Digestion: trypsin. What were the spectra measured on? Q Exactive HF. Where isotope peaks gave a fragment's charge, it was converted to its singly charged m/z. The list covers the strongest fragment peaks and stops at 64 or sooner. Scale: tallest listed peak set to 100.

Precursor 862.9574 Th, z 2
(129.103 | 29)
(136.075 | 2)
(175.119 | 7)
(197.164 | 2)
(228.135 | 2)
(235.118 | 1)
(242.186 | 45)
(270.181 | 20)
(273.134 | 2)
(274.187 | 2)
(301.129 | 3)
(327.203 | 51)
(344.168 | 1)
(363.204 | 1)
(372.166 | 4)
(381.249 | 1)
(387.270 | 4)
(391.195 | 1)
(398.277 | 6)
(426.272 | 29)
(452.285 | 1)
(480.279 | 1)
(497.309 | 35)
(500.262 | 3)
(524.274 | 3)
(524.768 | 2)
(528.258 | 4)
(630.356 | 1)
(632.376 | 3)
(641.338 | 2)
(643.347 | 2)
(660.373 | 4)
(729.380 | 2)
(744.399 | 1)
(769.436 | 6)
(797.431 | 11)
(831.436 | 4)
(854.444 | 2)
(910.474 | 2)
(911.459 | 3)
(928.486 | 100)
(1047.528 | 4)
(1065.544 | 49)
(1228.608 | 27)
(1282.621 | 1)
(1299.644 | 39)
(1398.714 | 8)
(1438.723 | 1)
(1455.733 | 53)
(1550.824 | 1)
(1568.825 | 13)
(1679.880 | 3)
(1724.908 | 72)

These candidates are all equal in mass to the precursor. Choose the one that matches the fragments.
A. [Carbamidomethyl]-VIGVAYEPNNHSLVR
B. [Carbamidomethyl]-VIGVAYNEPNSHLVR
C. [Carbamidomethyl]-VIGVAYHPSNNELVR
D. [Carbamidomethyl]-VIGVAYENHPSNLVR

C - [Carbamidomethyl]-VIGVAYHPSNNELVR. Matches (b and y ions) = 15 for A, 15 for B, 19 for C and 15 for D.

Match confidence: 85%
Annotation: 928.49 (y8); 1724.91 (p); 1455.73 (y13); 327.20 (b3); 1065.54 (y9); 242.19 (a2); 1299.64 (y11); 497.31 (b5); 426.27 (b4); 129.10 (a1); 1228.61 (y10); 270.18 (b2); 1568.83 (y14); 797.43 (b7); 1398.71 (y12); 175.12 (y1); 769.44 (a7); 398.28 (a4); 1047.53 (y9-H2O); 387.27 (y3); 660.37 (b6); 372.17 (int(AYH)); 831.44 (y7); 524.27 (y9-H2O++); 301.13 (int(YH)); 911.46 (y8-NH3); 632.38 (a6); 228.14 (int(GVA)); 854.44 (p-NH3++); 910.47 (y8-H2O); 274.19 (y2); 273.13 (int(YH-CO)); 136.08 (imm. Y); 744.40 (y6); 630.36 (y5); 1282.62 (y11-NH3); 391.20 (int(GVAY)); 235.12 (int(HP))